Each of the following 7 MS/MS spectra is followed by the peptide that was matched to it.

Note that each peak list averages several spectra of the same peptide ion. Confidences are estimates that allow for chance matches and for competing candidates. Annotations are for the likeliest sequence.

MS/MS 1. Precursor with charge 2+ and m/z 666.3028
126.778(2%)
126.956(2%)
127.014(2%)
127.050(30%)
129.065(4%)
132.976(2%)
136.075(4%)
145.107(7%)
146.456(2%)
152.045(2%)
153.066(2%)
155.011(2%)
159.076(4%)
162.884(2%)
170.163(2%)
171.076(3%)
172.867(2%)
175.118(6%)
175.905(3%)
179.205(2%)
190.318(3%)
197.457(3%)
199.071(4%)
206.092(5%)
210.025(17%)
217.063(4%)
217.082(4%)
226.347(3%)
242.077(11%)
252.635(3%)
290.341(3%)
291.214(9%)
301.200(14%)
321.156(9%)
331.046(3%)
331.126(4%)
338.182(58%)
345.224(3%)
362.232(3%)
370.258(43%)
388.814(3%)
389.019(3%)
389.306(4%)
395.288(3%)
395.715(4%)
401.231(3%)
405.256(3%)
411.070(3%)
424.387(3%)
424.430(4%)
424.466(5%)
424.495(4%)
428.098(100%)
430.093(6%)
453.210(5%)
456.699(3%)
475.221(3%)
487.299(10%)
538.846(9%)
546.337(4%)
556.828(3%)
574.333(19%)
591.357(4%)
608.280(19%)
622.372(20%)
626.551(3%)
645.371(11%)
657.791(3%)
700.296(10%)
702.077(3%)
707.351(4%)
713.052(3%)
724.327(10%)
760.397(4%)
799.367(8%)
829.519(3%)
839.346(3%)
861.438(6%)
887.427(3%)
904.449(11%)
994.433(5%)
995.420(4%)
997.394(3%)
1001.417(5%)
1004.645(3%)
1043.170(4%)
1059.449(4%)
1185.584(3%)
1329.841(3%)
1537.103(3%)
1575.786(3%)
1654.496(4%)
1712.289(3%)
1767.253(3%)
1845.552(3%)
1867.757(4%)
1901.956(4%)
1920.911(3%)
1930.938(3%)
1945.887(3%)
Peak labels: 136.075 is Y immonium; 145.107 is intact tag; 175.118 is y1; 321.156 is y2-NH3; 338.182 is y2; 453.210 is y3; 608.280 is b4; 657.791 is prec-NH3²⁺; 707.351 is b5; 724.327 is y6; 839.346 is y7; 994.433 is b8; 995.420 is b8 13C; 1059.449 is y9
Candidates, best first: {"[iTRAQ4plex]-QGYDVGDDYR": "near certain, 99%"}
Mods: an iTRAQ 4-plex tag on the N-terminus | Calculated monoisotopic mass: 1330.5911 Da | Residues whose order the peaks leave open: G2-Y3, G6-D7

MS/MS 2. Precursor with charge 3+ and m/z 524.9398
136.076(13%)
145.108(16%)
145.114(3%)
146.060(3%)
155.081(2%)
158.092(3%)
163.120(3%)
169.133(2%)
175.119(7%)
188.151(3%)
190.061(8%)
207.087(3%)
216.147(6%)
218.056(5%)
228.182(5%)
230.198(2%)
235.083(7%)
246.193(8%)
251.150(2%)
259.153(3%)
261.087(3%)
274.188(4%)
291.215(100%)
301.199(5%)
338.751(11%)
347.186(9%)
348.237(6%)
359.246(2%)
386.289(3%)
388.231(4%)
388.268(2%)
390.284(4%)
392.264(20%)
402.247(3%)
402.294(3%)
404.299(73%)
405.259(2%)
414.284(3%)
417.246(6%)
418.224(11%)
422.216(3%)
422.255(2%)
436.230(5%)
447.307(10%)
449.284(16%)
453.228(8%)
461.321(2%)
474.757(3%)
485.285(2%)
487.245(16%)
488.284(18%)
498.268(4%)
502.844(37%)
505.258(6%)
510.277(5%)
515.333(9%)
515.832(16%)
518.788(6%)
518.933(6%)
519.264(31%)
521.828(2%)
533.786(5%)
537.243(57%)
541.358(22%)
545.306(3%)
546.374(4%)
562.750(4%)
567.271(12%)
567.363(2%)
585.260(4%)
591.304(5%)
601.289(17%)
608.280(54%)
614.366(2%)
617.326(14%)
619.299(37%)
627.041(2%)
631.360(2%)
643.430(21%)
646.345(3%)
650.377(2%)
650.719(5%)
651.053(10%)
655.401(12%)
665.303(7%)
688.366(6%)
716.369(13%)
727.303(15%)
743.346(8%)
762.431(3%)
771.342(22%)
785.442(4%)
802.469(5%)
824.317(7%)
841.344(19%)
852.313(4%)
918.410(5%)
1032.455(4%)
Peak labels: 136.076 is Y immonium; 145.108 is intact tag; 251.150 is internal HI; 259.153 is b1; 274.188 is y1-NH3; 291.215 is y1; 386.289 is y2-H2O; 404.299 is y2; 422.216 is b2; 474.757 is y6-NH3²⁺; 510.277 is y7-NH3²⁺; 518.788 is y7²⁺; 518.933 is prec-H2O³⁺; 519.264 is prec-NH3³⁺; 537.243 is b3; 541.358 is y3; 585.260 is b8²⁺; 608.280 is b4; 655.401 is y4; 743.346 is a5; 771.342 is b5; 785.442 is y5-NH3; 802.469 is y5; 918.410 is b6; 1032.455 is b7
Candidates, best first: {"[iTRAQ4plex]-NYDAYFNHIK[iTRAQ4plex]": "near certain, 99%"}
Mods: an iTRAQ 4-plex tag on the N-terminus and an iTRAQ 4-plex tag on K10 | Calculated monoisotopic mass: 1571.7976 Da | Residues whose order the peaks leave open: none

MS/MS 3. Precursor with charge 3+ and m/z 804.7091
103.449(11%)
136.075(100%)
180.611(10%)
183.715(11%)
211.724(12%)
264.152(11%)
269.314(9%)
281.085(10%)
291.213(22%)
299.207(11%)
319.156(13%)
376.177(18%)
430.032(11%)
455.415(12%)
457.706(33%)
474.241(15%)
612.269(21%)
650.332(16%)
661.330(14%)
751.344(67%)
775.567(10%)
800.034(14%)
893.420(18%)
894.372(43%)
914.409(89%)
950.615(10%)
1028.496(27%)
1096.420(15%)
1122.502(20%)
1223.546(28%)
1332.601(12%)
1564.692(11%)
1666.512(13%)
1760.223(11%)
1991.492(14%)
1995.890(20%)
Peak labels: 136.075 is Y immonium; 291.213 is y1; 474.241 is b3; 650.332 is y4; 751.344 is b5; 893.420 is y6; 914.409 is b6
Candidates, best first: {"[iTRAQ4plex]-NTNYNYLYTNNNENNMK[iTRAQ4plex]": "very likely, 90%"}
Mods: an iTRAQ 4-plex tag on the N-terminus and an iTRAQ 4-plex tag on K17 | Calculated monoisotopic mass: 2411.1056 Da | Residues whose order the peaks leave open: N1-N3, Y4-N5, L7-N11, N12-E13, N14-M16

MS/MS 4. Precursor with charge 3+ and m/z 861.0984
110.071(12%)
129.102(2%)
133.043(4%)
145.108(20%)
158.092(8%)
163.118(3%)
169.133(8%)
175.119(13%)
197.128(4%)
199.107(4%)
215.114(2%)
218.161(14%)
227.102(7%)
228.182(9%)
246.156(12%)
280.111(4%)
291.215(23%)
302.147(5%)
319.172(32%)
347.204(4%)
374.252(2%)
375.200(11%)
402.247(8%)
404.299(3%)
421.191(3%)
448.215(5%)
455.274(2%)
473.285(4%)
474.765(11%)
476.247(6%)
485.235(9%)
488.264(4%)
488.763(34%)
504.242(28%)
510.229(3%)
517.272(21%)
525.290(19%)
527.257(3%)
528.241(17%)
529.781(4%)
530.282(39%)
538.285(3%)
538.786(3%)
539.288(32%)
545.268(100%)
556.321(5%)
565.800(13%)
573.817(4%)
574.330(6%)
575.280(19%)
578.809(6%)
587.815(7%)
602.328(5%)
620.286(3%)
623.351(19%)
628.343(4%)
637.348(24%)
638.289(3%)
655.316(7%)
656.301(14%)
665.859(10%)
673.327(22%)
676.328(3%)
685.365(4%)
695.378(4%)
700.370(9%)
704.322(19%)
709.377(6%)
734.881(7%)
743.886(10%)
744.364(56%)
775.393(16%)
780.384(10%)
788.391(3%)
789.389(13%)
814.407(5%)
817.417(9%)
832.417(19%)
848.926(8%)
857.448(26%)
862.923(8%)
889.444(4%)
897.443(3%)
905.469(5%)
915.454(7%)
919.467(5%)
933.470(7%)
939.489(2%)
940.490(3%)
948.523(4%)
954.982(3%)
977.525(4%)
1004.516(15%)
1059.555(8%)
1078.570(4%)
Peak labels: 133.043 is C(cam) immonium; 145.108 is intact tag; 158.092 is y1-NH3; 169.133 is internal PV-CO; 175.119 is y1; 197.128 is internal PV; 199.107 is internal TP; 215.114 is y2-NH3; 218.161 is a1; 227.102 is internal PE; 246.156 is b1; 302.147 is y3-NH3; 319.172 is y3; 347.204 is a2; 374.252 is internal K[iTRAQ4plex]T; 375.200 is b2; 402.247 is internal EK[iTRAQ4plex]; 421.191 is internal C[Carbamidomethyl]FL; 448.215 is y4; 455.274 is internal AEK[iTRAQ4plex]-H2O; 473.285 is internal AEK[iTRAQ4plex]; 476.247 is a3; 488.763 is b6²⁺; 504.242 is b3; 527.257 is y5-H2O; 528.241 is y5-NH3; 530.282 is b7-H2O²⁺; 539.288 is b7²⁺; 545.268 is y5; 574.330 is internal AEK[iTRAQ4plex]T; 575.280 is b4; 578.809 is b8-H2O²⁺; 587.815 is b8²⁺; 602.328 is internal EAEK[iTRAQ4plex]; 628.343 is b9-H2O²⁺; 637.348 is b9²⁺; 655.316 is y6-H2O; 656.301 is y6-NH3; 665.859 is b10²⁺; 673.327 is y6; 676.328 is a5; 700.370 is b11-H2O²⁺; 704.322 is b5; 709.377 is b11²⁺; 744.364 is y7; 780.384 is b12-H2O²⁺; 789.389 is b12²⁺; 857.448 is y8; 862.923 is b13²⁺; 919.467 is b14²⁺; 939.489 is y16²⁺; 954.982 is b15²⁺; 1004.516 is y9; 1059.555 is b7-H2O
Candidates, best first: {"[iTRAQ4plex]-TEEAEK[iTRAQ4plex]TPVGSC[Carbamidomethyl]FLAQPESGR": "near certain, 99%"}
Mods: an iTRAQ 4-plex tag on the N-terminus, an iTRAQ 4-plex tag on K6 and carbamidomethylation on C12 | Calculated monoisotopic mass: 2580.2734 Da | Residues whose order the peaks leave open: S19-G20

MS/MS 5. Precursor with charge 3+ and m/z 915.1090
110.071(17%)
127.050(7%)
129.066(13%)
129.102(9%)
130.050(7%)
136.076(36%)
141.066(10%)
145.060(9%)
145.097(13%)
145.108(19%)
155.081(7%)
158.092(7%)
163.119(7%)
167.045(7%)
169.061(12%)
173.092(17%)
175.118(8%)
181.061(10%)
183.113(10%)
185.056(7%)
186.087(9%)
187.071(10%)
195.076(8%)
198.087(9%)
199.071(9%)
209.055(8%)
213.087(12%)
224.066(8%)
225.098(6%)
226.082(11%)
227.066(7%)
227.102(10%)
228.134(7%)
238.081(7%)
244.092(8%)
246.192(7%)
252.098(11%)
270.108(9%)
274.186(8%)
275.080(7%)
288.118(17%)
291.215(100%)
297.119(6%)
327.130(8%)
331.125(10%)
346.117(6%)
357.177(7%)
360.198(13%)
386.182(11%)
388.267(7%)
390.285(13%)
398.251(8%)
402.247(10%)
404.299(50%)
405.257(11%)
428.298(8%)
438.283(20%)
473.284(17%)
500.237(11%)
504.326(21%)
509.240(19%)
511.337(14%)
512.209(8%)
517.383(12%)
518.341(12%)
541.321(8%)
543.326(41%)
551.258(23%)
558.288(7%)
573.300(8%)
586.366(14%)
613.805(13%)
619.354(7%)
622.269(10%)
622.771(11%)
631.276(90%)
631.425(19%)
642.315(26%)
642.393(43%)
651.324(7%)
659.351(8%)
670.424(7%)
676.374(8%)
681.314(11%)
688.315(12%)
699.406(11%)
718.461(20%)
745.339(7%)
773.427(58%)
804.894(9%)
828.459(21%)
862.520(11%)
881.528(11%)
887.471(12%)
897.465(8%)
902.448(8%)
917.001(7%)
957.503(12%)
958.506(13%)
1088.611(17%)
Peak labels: 110.071 is H immonium; 136.076 is Y immonium; 145.108 is intact tag; 274.186 is y1-NH3; 291.215 is y1; 386.182 is b5-H2O²⁺; 404.299 is y2; 500.237 is b7-H2O²⁺; 509.240 is b7²⁺; 517.383 is y3; 551.258 is b3; 622.269 is b9-H2O²⁺; 622.771 is b9-H2O²⁺ 13C; 631.276 is b9²⁺; 631.425 is y4; 688.315 is b4; 718.461 is y5; 881.528 is y6; 902.448 is b6
Candidates, best first: {"[iTRAQ4plex]-NYEHTIDEDVMQNEYSNIIK[iTRAQ4plex]": "near certain, 99%"}
Mods: an iTRAQ 4-plex tag on the N-terminus and an iTRAQ 4-plex tag on K20 | Calculated monoisotopic mass: 2742.3050 Da | Residues whose order the peaks leave open: N1-E3, T5-I6, E8-D9, V10-E14

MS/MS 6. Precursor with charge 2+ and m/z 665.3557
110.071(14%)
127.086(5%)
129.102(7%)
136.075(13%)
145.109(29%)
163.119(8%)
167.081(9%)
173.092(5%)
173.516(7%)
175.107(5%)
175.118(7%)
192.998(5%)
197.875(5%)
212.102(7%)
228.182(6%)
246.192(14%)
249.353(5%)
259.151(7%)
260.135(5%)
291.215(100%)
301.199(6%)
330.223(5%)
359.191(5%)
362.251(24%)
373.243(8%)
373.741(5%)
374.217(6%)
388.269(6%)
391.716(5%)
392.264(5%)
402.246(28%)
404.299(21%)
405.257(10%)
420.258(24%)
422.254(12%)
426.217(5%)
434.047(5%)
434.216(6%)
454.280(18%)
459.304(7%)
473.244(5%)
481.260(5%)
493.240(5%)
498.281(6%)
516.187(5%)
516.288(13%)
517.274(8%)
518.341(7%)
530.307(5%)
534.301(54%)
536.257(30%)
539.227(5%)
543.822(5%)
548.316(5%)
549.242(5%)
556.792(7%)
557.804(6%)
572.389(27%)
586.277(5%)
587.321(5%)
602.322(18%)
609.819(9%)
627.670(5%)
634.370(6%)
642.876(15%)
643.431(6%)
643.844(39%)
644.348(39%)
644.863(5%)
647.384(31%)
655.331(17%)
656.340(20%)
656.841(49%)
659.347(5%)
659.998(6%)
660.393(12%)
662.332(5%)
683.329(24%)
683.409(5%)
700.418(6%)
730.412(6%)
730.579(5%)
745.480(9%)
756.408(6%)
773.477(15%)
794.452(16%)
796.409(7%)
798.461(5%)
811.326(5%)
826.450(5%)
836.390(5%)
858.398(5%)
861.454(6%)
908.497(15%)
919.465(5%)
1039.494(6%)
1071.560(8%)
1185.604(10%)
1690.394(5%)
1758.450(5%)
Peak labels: 136.075 is Y immonium; 145.109 is intact tag; 259.151 is b1; 291.215 is y1; 402.246 is y2-H2O; 420.258 is y2; 516.288 is y3-H2O; 517.274 is y3-NH3; 534.301 is y3; 536.257 is b3; 647.384 is y4; 655.331 is a4; 656.841 is prec-NH3²⁺; 683.329 is b4; 794.452 is y5; 796.409 is b5; 908.497 is y6; 1039.494 is b7; 1071.560 is y7
Candidates, best first: {"[iTRAQ4plex]-NYNFINEK[iTRAQ4plex]": "near certain, 99%"}
Mods: an iTRAQ 4-plex tag on the N-terminus and an iTRAQ 4-plex tag on K8 | Calculated monoisotopic mass: 1328.6968 Da | Residues whose order the peaks leave open: none

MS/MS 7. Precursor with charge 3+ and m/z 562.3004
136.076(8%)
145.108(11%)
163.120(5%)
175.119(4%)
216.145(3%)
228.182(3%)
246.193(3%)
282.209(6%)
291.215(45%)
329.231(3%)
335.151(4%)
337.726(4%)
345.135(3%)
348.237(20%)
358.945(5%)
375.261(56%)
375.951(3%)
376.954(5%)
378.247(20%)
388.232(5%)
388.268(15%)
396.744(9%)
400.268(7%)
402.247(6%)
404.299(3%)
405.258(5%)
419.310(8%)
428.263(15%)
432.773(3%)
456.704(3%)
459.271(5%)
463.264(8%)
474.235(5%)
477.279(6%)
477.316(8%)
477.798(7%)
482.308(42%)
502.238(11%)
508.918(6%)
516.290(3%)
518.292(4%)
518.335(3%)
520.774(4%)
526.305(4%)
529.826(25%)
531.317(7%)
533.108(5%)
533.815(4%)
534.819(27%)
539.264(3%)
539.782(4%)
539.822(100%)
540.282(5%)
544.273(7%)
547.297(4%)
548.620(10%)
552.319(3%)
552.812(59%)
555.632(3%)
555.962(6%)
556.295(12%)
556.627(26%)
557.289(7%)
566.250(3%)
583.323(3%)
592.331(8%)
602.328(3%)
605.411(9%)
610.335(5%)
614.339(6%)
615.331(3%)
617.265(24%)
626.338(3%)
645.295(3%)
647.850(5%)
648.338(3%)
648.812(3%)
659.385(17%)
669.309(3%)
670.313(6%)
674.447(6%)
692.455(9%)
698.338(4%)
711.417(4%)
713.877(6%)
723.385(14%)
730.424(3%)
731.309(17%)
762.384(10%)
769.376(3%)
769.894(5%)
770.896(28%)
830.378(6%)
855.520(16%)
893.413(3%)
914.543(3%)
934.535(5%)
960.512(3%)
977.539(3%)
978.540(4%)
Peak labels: 136.076 is Y immonium; 145.108 is intact tag; 282.209 is y2²⁺; 291.215 is y1; 337.726 is y3-H2O²⁺; 428.263 is y4²⁺; 477.798 is y5²⁺; 502.238 is b3; 526.305 is y6-NH3²⁺; 534.819 is y6²⁺; 556.295 is prec-H2O³⁺; 556.627 is prec-NH3³⁺; 583.323 is y7-H2O²⁺; 592.331 is y7²⁺; 617.265 is b4; 647.850 is y8-H2O²⁺; 648.338 is y8-NH3²⁺; 674.447 is y3-H2O; 692.455 is y3; 713.877 is y9²⁺; 731.309 is b5; 830.378 is b6; 855.520 is y4
Candidates, best first: {"[iTRAQ4plex]-NNEDNVYEK[iTRAQ4plex]K[iTRAQ4plex]": "near certain, 99%"}
Mods: an iTRAQ 4-plex tag on the N-terminus, an iTRAQ 4-plex tag on K9 and an iTRAQ 4-plex tag on K10 | Calculated monoisotopic mass: 1683.8793 Da | Residues whose order the peaks leave open: N2-E3

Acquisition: Sample from Plasmodium falciparum. Spectra were acquired by HCD fragmentation.